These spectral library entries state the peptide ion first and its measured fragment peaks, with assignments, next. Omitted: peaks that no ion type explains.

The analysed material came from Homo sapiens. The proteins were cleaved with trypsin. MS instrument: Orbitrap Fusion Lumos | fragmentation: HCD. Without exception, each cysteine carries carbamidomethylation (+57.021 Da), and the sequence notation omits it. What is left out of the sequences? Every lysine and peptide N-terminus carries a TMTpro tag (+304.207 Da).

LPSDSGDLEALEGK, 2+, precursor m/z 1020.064
305.214,20 <tag ion>
390.304,30 <a1>
418.299,100 <b1>
451.321,14 <y1>
508.342,31 <y2>
559.200,5 <int PSDSGD>
602.384,5 <b3>
637.385,23 <y3>
717.412,20 <b4>
750.470,17 <y4>
811.416,5 <y13^2>
821.506,24 <y5>
950.549,12 <y6>
976.493,22 <b7>
1011.058,6 <precursor-H2O^2>
1063.632,23 <y7>
1089.575,5 <b8>
1218.617,11 <b9>
1235.681,5 <y9>
1289.658,13 <b10>
1322.715,21 <y10>
1402.742,9 <b11>
1531.781,6 <b12>
1603.811,4 <y13-H2O>
1621.826,41 <y13>
How sure: secure